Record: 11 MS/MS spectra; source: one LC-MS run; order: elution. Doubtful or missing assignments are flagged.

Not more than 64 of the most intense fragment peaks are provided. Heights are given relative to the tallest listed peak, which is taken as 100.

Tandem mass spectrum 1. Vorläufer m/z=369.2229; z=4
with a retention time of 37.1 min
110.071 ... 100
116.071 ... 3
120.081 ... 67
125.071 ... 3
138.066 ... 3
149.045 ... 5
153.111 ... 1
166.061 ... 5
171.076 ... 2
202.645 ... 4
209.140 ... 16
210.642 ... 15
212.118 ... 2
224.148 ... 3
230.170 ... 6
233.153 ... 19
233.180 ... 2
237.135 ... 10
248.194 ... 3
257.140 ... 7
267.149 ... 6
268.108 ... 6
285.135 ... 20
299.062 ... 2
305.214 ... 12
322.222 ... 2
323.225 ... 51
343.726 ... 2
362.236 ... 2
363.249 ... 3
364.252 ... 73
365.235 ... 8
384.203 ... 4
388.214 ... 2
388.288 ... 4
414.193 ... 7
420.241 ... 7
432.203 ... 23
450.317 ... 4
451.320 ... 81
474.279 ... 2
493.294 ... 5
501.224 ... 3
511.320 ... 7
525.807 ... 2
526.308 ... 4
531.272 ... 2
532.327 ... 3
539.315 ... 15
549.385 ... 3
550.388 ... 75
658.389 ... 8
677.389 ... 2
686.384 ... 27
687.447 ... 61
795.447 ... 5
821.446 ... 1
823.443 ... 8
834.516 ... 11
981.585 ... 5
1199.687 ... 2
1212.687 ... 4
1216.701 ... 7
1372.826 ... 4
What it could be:
1. [TMTpro]-TSFFHVK[TMTpro] (0.99)
Annotation: 110.07: immonium H | 451.32: y1 | 550.39: y2 | 120.08: immonium F | 687.45: y3 | 432.20: internal FFH | 285.14: internal FH | 209.14: internal HV-CO | 305.21: whole tag | 834.52: y4 | 237.14: internal HV | 257.14: internal FH-CO | 493.29: b2 | 981.59: y5 | 384.20: internal FHV | 525.81: y6-H2O++ | 531.27: internal FFHV

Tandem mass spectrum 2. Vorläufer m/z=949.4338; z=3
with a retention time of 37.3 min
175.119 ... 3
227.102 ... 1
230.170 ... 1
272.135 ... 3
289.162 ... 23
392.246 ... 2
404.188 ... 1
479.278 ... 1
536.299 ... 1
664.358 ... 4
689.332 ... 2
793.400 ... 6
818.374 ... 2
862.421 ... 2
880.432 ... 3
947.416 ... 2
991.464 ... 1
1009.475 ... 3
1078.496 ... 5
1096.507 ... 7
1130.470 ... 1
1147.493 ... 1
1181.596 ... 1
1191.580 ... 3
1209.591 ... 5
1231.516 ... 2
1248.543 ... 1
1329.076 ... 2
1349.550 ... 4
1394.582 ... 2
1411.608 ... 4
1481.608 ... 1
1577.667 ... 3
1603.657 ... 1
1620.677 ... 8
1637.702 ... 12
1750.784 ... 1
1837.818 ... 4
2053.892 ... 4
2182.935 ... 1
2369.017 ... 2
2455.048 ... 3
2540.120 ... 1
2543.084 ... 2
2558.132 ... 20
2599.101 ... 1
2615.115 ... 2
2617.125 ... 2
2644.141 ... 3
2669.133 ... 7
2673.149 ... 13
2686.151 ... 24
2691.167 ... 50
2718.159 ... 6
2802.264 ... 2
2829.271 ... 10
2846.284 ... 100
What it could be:
1. [TMTpro]-SSGQESESIPEYTAEEEREDNR (0.99)
Annotation: 2846.28: precursor | 289.16: y2 | 2558.13: b20 | 1637.70: y13 | 1620.68: y13-NH3 | 1096.51: b8 | 793.40: b5 | 1209.59: b9 | 1078.50: b8-H2O | 2053.89: y17 | 1411.61: y11 | 664.36: b4 | 1837.82: y15 | 2455.05: y21 | 1009.48: b7 | 272.14: y2-NH3 | 175.12: y1 | 1191.58: b9-H2O | 880.43: b6 | 689.33: y5 | 818.37: y6 | 947.42: y7 | 392.25: b1 | 862.42: b6-H2O | 1394.58: y11-NH3 | 1231.52: y10-NH3 | 2540.12: b20-H2O | 1750.78: y14 | 1147.49: y9 | 991.46: b7-H2O | 1181.60: a9 | 1248.54: y10 | 1130.47: y9-NH3 | 404.19: y3 | 2182.94: y18 | 536.30: b3 | 479.28: b2

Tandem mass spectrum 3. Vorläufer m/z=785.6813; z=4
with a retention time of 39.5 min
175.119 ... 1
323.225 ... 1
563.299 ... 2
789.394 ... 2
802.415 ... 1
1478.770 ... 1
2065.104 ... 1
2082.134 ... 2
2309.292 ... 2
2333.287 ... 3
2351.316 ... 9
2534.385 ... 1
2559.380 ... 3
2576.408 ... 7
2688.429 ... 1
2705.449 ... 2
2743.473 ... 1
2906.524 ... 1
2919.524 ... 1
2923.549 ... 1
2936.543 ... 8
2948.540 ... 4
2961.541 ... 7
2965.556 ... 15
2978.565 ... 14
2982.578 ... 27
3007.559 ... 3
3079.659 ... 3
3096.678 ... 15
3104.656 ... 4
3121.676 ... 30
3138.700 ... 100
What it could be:
1. [TMTpro]-EEPELRPRPPRPLESHLAINGSANR (0.90)
Annotation: 2351.32: y21 | 2948.54: b24-NH3 | 2333.29: y21-H2O | 2559.38: y23-H2O | 789.39: b4 | 2082.13: y19 | 563.30: b2 | 175.12: y1 | 802.42: y8 | 1478.77: y14 | 2688.43: y24-H2O | 2065.10: y19-NH3

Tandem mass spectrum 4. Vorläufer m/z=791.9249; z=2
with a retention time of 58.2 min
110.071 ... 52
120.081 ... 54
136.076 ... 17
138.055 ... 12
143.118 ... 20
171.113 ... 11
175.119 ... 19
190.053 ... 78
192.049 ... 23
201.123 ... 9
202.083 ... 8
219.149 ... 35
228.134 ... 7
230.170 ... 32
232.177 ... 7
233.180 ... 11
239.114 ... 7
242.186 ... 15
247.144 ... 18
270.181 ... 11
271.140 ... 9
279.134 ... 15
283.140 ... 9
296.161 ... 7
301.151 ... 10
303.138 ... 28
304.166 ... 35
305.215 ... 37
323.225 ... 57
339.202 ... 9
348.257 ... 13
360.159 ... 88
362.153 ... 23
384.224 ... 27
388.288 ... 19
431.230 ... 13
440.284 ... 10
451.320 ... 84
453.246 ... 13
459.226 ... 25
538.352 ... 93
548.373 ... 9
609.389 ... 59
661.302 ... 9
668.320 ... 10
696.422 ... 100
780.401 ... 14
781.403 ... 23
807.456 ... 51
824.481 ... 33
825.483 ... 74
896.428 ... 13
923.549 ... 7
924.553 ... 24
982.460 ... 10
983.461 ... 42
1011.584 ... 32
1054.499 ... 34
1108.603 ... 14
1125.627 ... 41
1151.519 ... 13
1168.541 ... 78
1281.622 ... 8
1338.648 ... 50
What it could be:
1. [Acetyl]-M[Oxidation]IGVNSVQSASK[TMTpro] (0.99)
Annotation: 696.42: y4 | 538.35: y2 | 360.16: b3 | 451.32: y1 | 190.05: b1 | 609.39: y3 | 807.46: y5-NH3 | 305.22: whole tag | 824.48: y5 | 303.14: b2 | 384.22: internal IGVN | 459.23: b4 | 431.23: a4 | 270.18: internal IGV | 301.15: internal VNS | 271.14: internal GVN | 283.14: internal VNS-H2O | 296.16: b3-CH4SO | 923.55: y6

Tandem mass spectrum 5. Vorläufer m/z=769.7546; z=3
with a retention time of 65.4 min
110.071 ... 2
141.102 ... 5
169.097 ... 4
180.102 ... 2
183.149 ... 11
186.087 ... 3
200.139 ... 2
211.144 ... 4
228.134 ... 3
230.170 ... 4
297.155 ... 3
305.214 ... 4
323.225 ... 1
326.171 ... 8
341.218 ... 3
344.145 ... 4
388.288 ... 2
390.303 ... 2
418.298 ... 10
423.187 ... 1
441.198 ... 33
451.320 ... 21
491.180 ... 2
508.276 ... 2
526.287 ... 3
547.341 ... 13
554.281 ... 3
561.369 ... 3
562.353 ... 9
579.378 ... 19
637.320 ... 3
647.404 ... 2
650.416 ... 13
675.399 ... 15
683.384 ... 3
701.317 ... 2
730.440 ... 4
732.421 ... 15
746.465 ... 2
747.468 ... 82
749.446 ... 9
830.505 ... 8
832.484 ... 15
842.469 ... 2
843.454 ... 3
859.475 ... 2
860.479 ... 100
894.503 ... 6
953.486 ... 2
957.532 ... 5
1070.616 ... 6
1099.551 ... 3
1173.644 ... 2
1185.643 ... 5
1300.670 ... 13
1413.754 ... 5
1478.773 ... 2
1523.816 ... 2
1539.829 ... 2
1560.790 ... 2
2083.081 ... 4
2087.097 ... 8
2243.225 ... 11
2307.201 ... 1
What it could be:
1. [TMTpro]-LEQGQPIDDLM[Oxidation]PAQK[TMTpro] (0.99)
Annotation: 860.48: b5 | 747.47: y4 | 441.20: internal PIDD | 451.32: y1 | 579.38: y2 | 675.40: b3 | 832.48: a5 | 732.42: b4 | 1300.67: b9 | 650.42: y3 | 547.34: b2 | 183.15: internal PI-CO | 418.30: b1 | 562.35: y2-NH3 | 326.17: internal PID | 830.51: y5-CH4SO | 894.50: y5 | 1070.62: b7 | 1185.64: b8 | 141.10: internal PA-CO | 1413.75: b10 | 957.53: b6 | 169.10: internal PA | 344.15: internal IDD | 305.21: whole tag | 730.44: y4-NH3 | 211.14: internal PI | 554.28: internal PIDDL | 561.37: y2-H2O | 843.45: b5-NH3 | 297.16: internal PAQ | 186.09: internal QG | 842.47: b5-H2O | 390.30: a1 | 701.32: internal PIDDLM[Oxidation] | 491.18: internal DDLM[Oxidation] | 1560.79: b11 | 1173.64: y8-CH4SO | 647.40: a3

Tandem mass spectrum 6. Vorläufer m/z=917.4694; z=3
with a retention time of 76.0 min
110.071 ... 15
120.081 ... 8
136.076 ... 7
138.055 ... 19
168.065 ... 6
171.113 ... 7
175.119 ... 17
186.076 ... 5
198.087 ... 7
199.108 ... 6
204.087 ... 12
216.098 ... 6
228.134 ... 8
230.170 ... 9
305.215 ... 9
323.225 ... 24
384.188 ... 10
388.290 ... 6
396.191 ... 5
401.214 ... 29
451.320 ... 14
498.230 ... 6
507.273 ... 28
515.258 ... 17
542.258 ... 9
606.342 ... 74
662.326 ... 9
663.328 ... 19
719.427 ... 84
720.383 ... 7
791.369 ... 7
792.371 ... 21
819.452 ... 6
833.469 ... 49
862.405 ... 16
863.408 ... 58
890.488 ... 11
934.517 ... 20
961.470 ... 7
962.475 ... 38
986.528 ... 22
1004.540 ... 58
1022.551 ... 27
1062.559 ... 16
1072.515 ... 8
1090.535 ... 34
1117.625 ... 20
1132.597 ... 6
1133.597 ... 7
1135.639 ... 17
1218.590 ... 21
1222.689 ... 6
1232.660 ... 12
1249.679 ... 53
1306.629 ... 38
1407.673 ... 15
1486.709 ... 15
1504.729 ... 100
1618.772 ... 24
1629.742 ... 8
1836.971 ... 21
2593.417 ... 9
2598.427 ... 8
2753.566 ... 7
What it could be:
1. [TMTpro]-SDVLNTSLNPTSQQVAEFNPER (0.99)
Annotation: 719.43: b4 | 606.34: b3 | 833.47: b5 | 401.21: y3 | 507.27: b2 | 934.52: b6 | 175.12: y1 | 515.26: y4 | 862.41: y7 | 384.19: y3-NH3 | 542.26: internal PTSQQ | 305.22: whole tag | 662.33: y5 | 1072.52: y9-NH3 | 120.08: immonium F | 961.47: y8 | 791.37: y6 | 498.23: y4-NH3 | 396.19: y6++

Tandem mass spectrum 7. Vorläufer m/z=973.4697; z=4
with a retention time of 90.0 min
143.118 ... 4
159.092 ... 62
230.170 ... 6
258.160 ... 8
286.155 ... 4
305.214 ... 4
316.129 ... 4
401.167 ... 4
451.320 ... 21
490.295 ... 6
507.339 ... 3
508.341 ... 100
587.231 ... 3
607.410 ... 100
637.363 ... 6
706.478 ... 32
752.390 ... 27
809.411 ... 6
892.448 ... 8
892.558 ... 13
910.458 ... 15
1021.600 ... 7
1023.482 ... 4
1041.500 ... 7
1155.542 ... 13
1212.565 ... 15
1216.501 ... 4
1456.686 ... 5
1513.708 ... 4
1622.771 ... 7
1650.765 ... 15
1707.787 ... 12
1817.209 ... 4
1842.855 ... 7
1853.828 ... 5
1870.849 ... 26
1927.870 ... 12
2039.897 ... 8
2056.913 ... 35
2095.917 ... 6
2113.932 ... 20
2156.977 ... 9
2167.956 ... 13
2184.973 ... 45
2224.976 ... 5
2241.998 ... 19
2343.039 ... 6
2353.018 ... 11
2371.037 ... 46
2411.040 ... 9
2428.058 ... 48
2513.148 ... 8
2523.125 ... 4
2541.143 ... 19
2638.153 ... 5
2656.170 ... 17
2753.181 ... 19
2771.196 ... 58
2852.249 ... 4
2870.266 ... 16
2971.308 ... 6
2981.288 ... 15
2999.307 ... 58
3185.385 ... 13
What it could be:
1. [TMTpro]-GGAFDGTMNGPFGHGYGEGAGEGIDDVEWVVGK[TMTpro] (0.99)
Annotation: 508.34: y2 | 607.41: y3 | 159.09: immonium W | 2999.31: b28 | 2771.20: b26 | 2428.06: b23 | 2371.04: b22 | 2184.97: b20 | 2056.91: b18 | 706.48: y4 | 752.39: b5 | 1870.85: b16 | 451.32: y1 | 2113.93: b19 | 2242.00: b21 | 2541.14: b24 | 2753.18: b26-H2O | 2656.17: b25 | 2870.27: b27 | 1650.77: b14 | 1212.57: b10 | 2981.29: b28-H2O | 910.46: b7 | 1155.54: b9 | 3185.39: b29 | 892.56: y5 | 2167.96: b20-NH3 | 1707.79: b15 | 1927.87: b17 | 2353.02: b22-H2O | 2411.04: b23-NH3 | 2156.98: a20 | 258.16: internal WV-CO | 2513.15: a24 | 2039.90: b18-NH3 | 892.45: b7-H2O | 1041.50: b8 | 1021.60: y6 | 1842.86: a16 | 1622.77: a14 | 2095.92: b19-H2O | 637.36: b4 | 2971.31: a28 | 809.41: b6 | 490.30: b3 | 2343.04: a22 | 1456.69: b12 | 1853.83: b16-NH3 | 2638.15: b25-H2O | 2224.98: b21-NH3 | 1023.48: b8-H2O | 286.16: internal WV | 2852.25: b27-H2O | 1513.71: b13 | 316.13: internal EW | 305.21: whole tag | 401.17: internal GIDD | 2523.13: b24-H2O

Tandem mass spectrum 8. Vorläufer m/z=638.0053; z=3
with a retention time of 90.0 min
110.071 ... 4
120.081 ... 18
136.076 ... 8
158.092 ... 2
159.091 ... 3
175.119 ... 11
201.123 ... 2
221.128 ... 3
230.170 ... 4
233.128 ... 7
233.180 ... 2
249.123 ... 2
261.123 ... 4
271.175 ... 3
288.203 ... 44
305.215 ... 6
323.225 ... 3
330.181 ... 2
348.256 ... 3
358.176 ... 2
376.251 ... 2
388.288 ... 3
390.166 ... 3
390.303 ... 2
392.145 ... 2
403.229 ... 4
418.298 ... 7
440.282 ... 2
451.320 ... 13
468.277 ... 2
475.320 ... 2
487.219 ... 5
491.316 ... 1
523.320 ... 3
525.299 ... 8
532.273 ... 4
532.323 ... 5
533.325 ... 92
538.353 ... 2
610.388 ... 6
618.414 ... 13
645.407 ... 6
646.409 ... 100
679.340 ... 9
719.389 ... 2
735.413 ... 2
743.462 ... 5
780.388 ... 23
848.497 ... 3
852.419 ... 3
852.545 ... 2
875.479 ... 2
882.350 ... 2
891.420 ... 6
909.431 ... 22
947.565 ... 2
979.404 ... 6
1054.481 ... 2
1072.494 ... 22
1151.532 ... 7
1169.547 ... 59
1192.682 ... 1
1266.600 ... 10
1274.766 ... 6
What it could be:
1. [TMTpro]-LDLPPYETFEDLR (0.99)
Annotation: 646.41: b3 | 533.33: b2 | 1169.55: y9 | 288.20: y2 | 780.39: y6 | 909.43: y7 | 1072.49: y8 | 120.08: immonium F | 618.41: a3 | 175.12: y1 | 1266.60: y10 | 679.34: y5 | 136.08: immonium Y | 418.30: b1 | 1151.53: y9-H2O | 233.13: internal PY-CO | 305.22: whole tag | 891.42: y7-H2O | 743.46: b4 | 487.22: internal PPYE | 403.23: y3 | 532.27: y4 | 261.12: internal PY | 390.17: internal PYE | 271.18: y2-NH3 | 221.13: internal TF-CO | 158.09: y1-NH3 | 1054.48: y8-H2O | 390.30: a1 | 392.15: internal FED | 358.18: internal PPY | 249.12: internal TF

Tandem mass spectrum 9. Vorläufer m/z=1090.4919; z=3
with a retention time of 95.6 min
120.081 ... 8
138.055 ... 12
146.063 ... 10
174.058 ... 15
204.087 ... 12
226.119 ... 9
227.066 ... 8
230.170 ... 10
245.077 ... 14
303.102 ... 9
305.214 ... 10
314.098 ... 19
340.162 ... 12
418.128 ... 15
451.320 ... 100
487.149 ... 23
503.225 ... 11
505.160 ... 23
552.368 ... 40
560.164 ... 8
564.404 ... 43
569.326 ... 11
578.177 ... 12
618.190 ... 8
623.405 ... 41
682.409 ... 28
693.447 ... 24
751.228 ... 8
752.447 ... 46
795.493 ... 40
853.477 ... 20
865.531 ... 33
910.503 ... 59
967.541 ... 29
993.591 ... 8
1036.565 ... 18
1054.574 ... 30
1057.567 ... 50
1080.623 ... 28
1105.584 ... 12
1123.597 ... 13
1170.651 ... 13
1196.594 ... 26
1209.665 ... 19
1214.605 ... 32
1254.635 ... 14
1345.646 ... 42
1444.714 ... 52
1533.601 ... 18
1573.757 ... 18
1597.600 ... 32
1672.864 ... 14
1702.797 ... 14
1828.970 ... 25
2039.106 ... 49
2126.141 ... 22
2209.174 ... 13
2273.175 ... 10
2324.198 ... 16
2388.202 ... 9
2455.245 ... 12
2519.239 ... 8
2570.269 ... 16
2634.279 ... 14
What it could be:
1. [Acetyl]-MEDSMDMDM[Oxidation]SPLRPQNYLFGC[Carbamidomethyl]ELK[TMTpro] (0.65)
2. [Acetyl]-MEDSMDM[Oxidation]DMSPLRPQNYLFGC[Carbamidomethyl]ELK[TMTpro] (0.30)
Localization is not certain.
Annotation (top candidate): 451.32: y1 | 910.50: y5 | 1057.57: y6 | 2039.11: y14 | 564.40: y2 | 1597.60: b13 | 1054.57: y15-H2O++ | 1828.97: y12 | 693.45: y3 | 505.16: b4 | 487.15: b4-H2O | 2126.14: y15 | 853.48: y4 | 1533.60: b13-CH4SO | 2570.27: y19-CH4SO | 2324.20: y17-CH4SO | 174.06: b1 | 418.13: b3 | 245.08: internal ED | 2634.28: y19 | 1672.86: y11 | 2209.17: y16-CH4SO | 1170.65: y7 | 340.16: internal PQN | 2455.25: y18-CH4SO | 503.23: internal PQNY | 305.21: whole tag | 2273.18: y16 | 146.06: a1 | 303.10: b2 | 2388.20: y17 | 226.12: internal PQ | 2519.24: y18 | 751.23: b6 | 120.08: immonium F | 618.19: b5-H2O | 227.07: internal ED-H2O

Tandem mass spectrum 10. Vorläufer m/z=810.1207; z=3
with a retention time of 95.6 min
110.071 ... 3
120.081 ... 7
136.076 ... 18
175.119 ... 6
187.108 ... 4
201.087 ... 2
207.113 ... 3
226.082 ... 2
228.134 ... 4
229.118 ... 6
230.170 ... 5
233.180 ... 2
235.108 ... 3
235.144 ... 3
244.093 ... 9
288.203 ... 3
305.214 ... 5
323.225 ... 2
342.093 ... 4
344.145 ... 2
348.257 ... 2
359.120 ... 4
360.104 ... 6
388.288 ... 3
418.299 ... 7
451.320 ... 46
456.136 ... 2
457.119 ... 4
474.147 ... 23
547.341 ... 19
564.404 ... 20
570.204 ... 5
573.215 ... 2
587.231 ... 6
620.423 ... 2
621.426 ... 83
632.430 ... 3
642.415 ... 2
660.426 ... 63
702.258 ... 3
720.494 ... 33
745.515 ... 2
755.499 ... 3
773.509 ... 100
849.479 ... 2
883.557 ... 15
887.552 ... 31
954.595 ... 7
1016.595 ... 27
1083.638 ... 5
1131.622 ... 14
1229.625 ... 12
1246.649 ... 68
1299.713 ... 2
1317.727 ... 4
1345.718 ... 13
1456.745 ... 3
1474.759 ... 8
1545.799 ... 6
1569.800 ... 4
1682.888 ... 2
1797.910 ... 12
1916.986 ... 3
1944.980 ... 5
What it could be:
1. [TMTpro]-LEIINEDDVEAYVGLK[TMTpro] (0.99)
Annotation: 773.51: b4 | 621.43: y3 | 1246.65: b8 | 660.43: b3 | 451.32: y1 | 720.49: y4 | 887.55: b5 | 1016.60: b6 | 474.15: internal NEDD | 564.40: y2 | 547.34: b2 | 136.08: immonium Y | 883.56: y5 | 1131.62: b7 | 1345.72: b9 | 1229.63: b8-NH3 | 244.09: internal NE | 1474.76: b10 | 418.30: b1 | 954.60: y6 | 229.12: internal VE | 1545.80: b11 | 360.10: internal EDD | 305.21: whole tag | 1083.64: y7 | 342.09: internal EDD-H2O | 228.13: internal IN | 359.12: internal NED | 1317.73: a9 | 632.43: a3 | 1456.75: b10-H2O | 755.50: b4-H2O | 235.11: internal AY | 207.11: internal AY-CO | 344.15: internal DVE | 201.09: internal EA | 226.08: internal NE-H2O | 642.42: b3-H2O | 745.52: a4

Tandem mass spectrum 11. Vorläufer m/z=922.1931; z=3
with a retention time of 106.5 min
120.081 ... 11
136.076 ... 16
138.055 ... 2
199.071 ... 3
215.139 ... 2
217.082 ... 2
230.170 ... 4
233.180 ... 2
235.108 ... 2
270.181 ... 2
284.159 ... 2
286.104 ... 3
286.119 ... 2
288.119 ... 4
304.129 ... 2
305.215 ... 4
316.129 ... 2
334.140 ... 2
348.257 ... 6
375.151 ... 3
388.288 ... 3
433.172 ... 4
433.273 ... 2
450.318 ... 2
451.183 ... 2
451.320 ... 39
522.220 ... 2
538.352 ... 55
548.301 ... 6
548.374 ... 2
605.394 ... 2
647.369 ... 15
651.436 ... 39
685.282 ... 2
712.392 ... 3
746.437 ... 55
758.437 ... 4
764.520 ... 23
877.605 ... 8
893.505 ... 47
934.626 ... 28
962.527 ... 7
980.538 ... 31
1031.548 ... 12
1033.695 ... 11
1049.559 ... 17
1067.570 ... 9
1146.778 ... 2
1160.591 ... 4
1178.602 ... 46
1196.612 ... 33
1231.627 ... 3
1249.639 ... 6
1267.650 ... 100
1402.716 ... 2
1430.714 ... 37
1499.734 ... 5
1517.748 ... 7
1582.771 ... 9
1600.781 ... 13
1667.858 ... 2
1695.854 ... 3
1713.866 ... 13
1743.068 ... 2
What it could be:
1. [TMTpro]-QDVVFSSEAYSTLVGLLLSK[TMTpro] (0.99)
Annotation: 1267.65: b9 | 746.44: b4 | 538.35: y2 | 893.51: b5 | 1178.60: b8-H2O | 451.32: y1 | 651.44: y3 | 1430.71: b10 | 1196.61: b8 | 980.54: b6 | 934.63: y6 | 764.52: y4 | 1049.56: b7-H2O | 136.08: immonium Y | 647.37: b3 | 1600.78: b12-H2O | 1713.87: b13-H2O | 1033.70: y7 | 120.08: immonium F | 1067.57: b7 | 877.61: y5 | 1517.75: b11 | 962.53: b6-H2O | 1249.64: b9-H2O | 548.30: b2 | 1499.73: b11-H2O | 305.22: whole tag | 288.12: internal SEA | 375.15: internal SSEA | 199.07: internal SE-H2O | 235.11: internal FS | 217.08: internal SE | 451.18: internal FSSE | 270.18: internal LVG | 433.27: b1 | 215.14: internal TL | 1146.78: y8 | 1402.72: a10

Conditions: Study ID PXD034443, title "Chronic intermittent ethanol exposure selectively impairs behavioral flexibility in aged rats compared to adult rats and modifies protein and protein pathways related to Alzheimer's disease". Organism: Rattus norvegicus. Sample conditions: material: hippocampus; time: young adult (8 weeks old at start); tmt mix: ethanol gavage and water gavage rats; fraction: 20. Protein cleavage by trypsin. These spectra were measured on Q Exactive HF.